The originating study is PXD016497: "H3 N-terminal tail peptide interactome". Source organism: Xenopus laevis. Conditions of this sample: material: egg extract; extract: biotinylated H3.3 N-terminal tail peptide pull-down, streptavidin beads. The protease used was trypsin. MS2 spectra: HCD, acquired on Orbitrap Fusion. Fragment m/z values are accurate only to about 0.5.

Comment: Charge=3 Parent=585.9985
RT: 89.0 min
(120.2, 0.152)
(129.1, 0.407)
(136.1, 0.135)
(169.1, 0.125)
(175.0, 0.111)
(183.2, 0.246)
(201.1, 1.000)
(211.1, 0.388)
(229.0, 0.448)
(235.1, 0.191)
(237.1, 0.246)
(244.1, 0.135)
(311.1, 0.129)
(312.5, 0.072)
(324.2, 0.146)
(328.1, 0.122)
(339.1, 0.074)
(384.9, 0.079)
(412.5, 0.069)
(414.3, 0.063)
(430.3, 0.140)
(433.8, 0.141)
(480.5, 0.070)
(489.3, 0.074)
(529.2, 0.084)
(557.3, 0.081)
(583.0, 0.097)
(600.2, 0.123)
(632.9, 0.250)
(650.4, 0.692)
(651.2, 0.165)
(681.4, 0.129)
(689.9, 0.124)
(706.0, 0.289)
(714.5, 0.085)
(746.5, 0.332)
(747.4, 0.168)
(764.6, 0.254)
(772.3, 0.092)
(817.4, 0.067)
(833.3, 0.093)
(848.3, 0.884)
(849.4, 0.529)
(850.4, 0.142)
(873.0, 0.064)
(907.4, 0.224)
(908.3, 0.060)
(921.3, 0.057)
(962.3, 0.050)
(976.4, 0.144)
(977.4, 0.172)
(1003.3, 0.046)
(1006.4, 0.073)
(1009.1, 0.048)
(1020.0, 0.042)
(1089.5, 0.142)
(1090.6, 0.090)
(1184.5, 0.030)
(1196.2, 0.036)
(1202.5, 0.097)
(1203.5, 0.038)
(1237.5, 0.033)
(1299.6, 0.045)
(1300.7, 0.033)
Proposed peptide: DIVEPLLKPQWYVR, almost certain
Modifications: none; Molecular formula: C84H130N20O21; Precursor mass error: +1.0 ppm; Explained intensity: 51%
Fragment ions:
(120.2, 0.152) "unknown"
(129.1, 0.407) "unknown"
(136.1, 0.135) "immonium Y"
(169.1, 0.125) "unknown"
(175.0, 0.111) "y1"
(183.2, 0.246) "unknown"
(201.1, 1.000) "a2"
(211.1, 0.388) "b2-H2O"
(229.0, 0.448) "b2"
(235.1, 0.191) "unknown"
(237.1, 0.246) "unknown"
(244.1, 0.135) "unknown"
(311.1, 0.129) "unknown"
(312.5, 0.072) "unknown"
(324.2, 0.146) "unknown"
(328.1, 0.122) "b3"
(339.1, 0.074) "unknown"
(384.9, 0.079) "unknown"
(412.5, 0.069) "unknown"
(414.3, 0.063) "unknown"
(430.3, 0.140) "unknown"
(433.8, 0.141) "unknown"
(480.5, 0.070) "unknown"
(489.3, 0.074) "unknown"
(529.2, 0.084) "unknown"
(557.3, 0.081) "unknown"
(583.0, 0.097) "unknown"
(600.2, 0.123) "unknown"
(632.9, 0.250) "unknown"
(650.4, 0.692) "y10^2"
(651.2, 0.165) "b11-H2O^2"
(681.4, 0.129) "unknown"
(689.9, 0.124) "unknown"
(706.0, 0.289) "y11-H2O^2"
(714.5, 0.085) "unknown"
(746.5, 0.332) "unknown"
(747.4, 0.168) "unknown"
(764.6, 0.254) "y12^2"
(772.3, 0.092) "unknown"
(817.4, 0.067) "unknown"
(833.3, 0.093) "unknown"
(848.3, 0.884) "y6"
(849.4, 0.529) "y6 isotope"
(850.4, 0.142) "unknown"
(873.0, 0.064) "unknown"
(907.4, 0.224) "unknown"
(908.3, 0.060) "unknown"
(921.3, 0.057) "unknown"
(962.3, 0.050) "unknown"
(976.4, 0.144) "y7"
(977.4, 0.172) "unknown"
(1003.3, 0.046) "unknown"
(1006.4, 0.073) "unknown"
(1009.1, 0.048) "unknown"
(1020.0, 0.042) "unknown"
(1089.5, 0.142) "y8"
(1090.6, 0.090) "y8 isotope"
(1184.5, 0.030) "unknown"
(1196.2, 0.036) "unknown"
(1202.5, 0.097) "y9"
(1203.5, 0.038) "y9 isotope"
(1237.5, 0.033) "unknown"
(1299.6, 0.045) "y10"
(1300.7, 0.033) "y10 isotope"